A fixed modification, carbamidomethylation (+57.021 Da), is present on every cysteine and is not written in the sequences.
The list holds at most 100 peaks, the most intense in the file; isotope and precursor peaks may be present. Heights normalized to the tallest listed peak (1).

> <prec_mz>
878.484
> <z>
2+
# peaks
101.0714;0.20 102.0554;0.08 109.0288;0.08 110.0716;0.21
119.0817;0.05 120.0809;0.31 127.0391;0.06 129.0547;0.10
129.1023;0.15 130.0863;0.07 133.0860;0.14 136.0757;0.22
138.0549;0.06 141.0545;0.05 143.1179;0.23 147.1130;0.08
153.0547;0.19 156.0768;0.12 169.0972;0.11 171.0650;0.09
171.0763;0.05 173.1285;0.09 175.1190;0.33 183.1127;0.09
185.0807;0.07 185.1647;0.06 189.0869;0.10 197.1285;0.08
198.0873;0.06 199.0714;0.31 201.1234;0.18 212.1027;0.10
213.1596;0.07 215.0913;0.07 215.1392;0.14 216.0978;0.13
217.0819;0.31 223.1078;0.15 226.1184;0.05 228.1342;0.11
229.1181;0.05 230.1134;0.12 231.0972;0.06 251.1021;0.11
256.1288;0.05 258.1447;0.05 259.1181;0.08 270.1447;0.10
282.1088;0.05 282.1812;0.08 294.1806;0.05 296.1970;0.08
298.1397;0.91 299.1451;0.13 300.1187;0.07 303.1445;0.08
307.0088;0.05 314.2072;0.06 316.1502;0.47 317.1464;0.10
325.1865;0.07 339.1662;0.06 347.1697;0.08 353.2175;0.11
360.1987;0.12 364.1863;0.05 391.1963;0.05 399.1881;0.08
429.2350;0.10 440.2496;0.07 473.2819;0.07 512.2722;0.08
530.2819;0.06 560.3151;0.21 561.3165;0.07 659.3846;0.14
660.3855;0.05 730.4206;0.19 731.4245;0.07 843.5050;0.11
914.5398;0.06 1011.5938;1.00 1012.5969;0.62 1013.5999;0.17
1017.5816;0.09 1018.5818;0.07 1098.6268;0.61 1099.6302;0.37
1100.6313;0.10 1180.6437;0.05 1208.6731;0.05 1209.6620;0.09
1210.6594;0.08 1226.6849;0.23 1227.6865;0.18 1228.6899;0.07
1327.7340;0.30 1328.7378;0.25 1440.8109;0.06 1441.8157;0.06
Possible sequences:
1. DTVLTQSPALAVSLGQR (confidence 99%)
Calculated mass: 1754.9527 Da
Intensity explained: 71%
Bonds covered: 14 of 16
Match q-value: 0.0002
Source protein: Ig-like domain-containing protein (A0ABK0M2P2)
Residues the ladder does not order: D1-T2, G15-Q16
Identified fragments:
175.1190 y1+
360.1987 y3+
473.2819 y4+
560.3151 y5+
659.3846 y6+
730.4206 y7+
843.5050 y8+
914.5398 y9+
1011.5938 y10+
1098.6268 y11+
1226.6849 y12+
1327.7340 y13+
1440.8109 y14+
217.0819 b2+
316.1502 b3+
429.2350 b4+
530.2819 b5+
1208.6731 y12-H2O+
1209.6620 y12-NH3+
199.0714 b2-H2O+
298.1397 b3-H2O+
512.2722 b5-H2O+
189.0869 a2+
169.0972 internal-PA
173.1285 internal-TV-CO
183.1127 internal-TV-H2O
185.1647 internal-VL-CO
197.1285 internal-LT-H2O
198.0873 internal-QS-H2O
201.1234 internal-TV
212.1027 internal-TQ-H2O
213.1596 internal-VL
215.1392 internal-LT
216.0978 internal-QS
230.1134 internal-TQ
256.1288 internal-SPA
258.1447 internal-AVS
282.1812 internal-PAL
296.1970 internal-TVL-H2O
314.2072 internal-TVL
317.1464 internal-TQS
353.2175 internal-PALA
101.0714 imm. Q
299.1451 b3-H2O+ iso1
561.3165 y5+ iso1
660.3855 y6+ iso1
731.4245 y7+ iso1
1012.5969 y10+ iso1
1013.5999 y10+ iso2
1099.6302 y11+ iso1
1100.6313 y11+ iso2
1210.6594 y12-NH3+ iso1
1227.6865 y12+ iso1
1228.6899 y12+ iso2
1328.7378 y13+ iso1
1441.8157 y14+ iso1

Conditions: The origin of the sample is Rattus norvegicus. Recorded for this sample: method: nanoLC-MS/MS, data-dependent acquisition, label-free. The digesting enzyme was trypsin.